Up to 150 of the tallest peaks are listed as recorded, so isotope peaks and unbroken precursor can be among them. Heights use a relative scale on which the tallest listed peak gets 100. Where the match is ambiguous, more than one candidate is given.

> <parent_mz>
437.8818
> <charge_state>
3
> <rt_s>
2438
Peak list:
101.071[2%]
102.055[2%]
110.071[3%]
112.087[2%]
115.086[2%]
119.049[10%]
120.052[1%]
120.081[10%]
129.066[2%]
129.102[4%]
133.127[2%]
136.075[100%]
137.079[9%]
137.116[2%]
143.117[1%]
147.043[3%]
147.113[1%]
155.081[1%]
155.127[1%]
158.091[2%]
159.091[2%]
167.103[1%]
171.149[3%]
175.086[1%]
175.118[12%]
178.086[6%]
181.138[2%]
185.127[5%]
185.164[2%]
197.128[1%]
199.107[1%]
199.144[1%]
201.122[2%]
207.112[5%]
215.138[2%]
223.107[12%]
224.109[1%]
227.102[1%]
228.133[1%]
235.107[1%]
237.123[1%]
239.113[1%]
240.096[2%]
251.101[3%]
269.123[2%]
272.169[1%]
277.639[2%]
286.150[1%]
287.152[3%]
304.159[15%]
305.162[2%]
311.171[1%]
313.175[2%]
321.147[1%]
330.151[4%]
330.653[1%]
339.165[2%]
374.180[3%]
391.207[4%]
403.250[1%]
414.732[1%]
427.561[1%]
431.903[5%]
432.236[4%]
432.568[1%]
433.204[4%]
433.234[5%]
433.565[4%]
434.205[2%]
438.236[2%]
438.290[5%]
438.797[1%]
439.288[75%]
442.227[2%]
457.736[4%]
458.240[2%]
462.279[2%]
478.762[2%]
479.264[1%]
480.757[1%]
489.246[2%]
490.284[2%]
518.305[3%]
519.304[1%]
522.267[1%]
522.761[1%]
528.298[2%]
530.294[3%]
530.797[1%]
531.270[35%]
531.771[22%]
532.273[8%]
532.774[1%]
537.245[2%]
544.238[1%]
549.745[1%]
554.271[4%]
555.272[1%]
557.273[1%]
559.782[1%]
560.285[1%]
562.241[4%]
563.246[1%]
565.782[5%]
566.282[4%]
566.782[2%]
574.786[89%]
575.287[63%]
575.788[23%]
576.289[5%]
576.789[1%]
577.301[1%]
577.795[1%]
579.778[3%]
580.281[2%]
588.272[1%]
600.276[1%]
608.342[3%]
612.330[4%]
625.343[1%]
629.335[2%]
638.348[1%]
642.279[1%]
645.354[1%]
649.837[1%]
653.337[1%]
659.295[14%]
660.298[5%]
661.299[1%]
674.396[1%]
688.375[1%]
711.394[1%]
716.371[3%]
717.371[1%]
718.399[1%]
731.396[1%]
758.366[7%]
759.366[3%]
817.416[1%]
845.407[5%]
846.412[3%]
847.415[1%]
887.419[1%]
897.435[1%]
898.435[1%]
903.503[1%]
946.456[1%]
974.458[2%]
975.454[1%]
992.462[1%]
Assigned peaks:
imm E	102.055
imm R-NH3	112.087
imm F	120.081
imm Y	136.075
imm Y 13C	137.079
y1-NH3	158.091
y1	175.118
int. VP	197.128
int. PE-CO	199.107
int. SF-CO	207.112
a2	223.107
a2 13C	224.109
int. PE	227.102
int. SF	235.107
b2	251.101
b4-NH3++	269.123
b4++	277.639
y2-H2O	286.150
y2	304.159
y2 13C	305.162
y5-H2O++	321.147
y5++	330.151
y5++ 13C	330.653
int. SFR	391.207
y3	433.204
y3 13C	434.205
y7++	457.736
y7++ 13C	458.240
y8-H2O++	522.267
y8-NH3++	522.761
y8++	531.270
y8++ 13C	531.771
y8++ 13C2	532.273
y8++ 13C3	532.774
b4-NH3	537.245
y4-H2O	544.238
b4	554.271
b4 13C	555.272
y4	562.241
y4 13C	563.246
y9-H2O++	565.782
y9-H2O++ 13C	566.282
y9-H2O++ 13C2	566.782
y9++	574.786
y9++ 13C	575.287
y9++ 13C2	575.788
y9++ 13C3	576.289
a5	625.343
b5	653.337
y5	659.295
y5 13C	660.298
y5 13C2	661.299
y6	758.366
y6 13C	759.366
y7-NH3	897.435
y7-NH3 13C	898.435
Best hit: YSFRVPEEER (secure, 99%)
Mods: none; Molecular formula: C58H86N16O19; Calculated mass: 1310.6255 Da; Error: -1.5 ppm; Intensity explained: 66%; Protein match: Serine/threonine-protein kinase MRCK alpha (CDC42BPA, Q5VT25); Organism: Homo sapiens; Observed mass: 1310.624 Da

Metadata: The biological material was derived from Homo sapiens. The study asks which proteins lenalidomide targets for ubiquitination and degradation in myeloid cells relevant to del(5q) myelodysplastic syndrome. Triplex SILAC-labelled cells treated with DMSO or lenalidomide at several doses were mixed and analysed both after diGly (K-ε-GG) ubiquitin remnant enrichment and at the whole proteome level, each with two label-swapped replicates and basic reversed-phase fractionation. Conditions of this sample: extract: whole proteome; method: triplex SILAC (light/medium/heavy), basic reversed-phase fractionation, Q Exactive; silac mix: light lenalidomide 1 uM, medium lenalidomide 10 uM, heavy DMSO; fraction: 18. Digest: trypsin. Peptide fragmentation: HCD.